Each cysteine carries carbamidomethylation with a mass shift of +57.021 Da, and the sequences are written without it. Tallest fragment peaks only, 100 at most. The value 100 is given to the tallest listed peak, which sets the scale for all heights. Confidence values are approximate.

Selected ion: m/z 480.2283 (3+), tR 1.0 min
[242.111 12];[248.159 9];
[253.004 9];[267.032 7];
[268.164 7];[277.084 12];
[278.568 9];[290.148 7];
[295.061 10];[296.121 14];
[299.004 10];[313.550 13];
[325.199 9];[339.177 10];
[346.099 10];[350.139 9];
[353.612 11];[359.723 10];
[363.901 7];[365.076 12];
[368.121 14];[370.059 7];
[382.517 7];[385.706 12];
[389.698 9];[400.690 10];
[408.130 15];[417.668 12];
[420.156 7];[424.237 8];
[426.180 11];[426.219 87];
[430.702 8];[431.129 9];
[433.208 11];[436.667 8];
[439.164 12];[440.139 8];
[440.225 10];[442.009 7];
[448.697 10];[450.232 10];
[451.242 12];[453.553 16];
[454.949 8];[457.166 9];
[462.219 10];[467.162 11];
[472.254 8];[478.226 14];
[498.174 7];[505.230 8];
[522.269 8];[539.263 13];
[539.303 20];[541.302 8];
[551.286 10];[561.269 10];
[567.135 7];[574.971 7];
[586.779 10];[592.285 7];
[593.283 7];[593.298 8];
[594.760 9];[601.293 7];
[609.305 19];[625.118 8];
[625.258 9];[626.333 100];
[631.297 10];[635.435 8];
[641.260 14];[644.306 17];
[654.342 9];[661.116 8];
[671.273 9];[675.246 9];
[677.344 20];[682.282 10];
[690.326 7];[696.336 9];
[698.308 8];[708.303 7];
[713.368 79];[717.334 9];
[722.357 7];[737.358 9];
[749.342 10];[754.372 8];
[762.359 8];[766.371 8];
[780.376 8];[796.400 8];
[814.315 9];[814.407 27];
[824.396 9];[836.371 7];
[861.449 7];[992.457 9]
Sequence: KGYEM[+15.9949]TSSINHR (very strong, 99%)
Modifications: oxidation on M5
Theoretical neutral mass: 1437.6671 Da
Precursor error: -2.8 ppm
Intensity explained: 34%
Bond coverage: 6 of 11
Precursor neutral mass: 1437.663 Da
Annotation:
m/z 426.219: y3
m/z 450.232: a4
m/z 478.226: b4
m/z 522.269: y4-NH3
m/z 539.303: y4
m/z 609.305: y5-NH3
m/z 625.258: b5
m/z 626.333: y5
m/z 696.336: y6-NH3
m/z 708.303: b6-H2O
m/z 713.368: y6
m/z 749.342: b7-CH4SO
m/z 796.400: y7-H2O
m/z 814.407: y7
m/z 836.371: b8-CH4SO

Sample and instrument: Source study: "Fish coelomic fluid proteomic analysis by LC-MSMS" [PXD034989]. Protein cleavage by trypsin. Spectrometer: timsTOF Pro.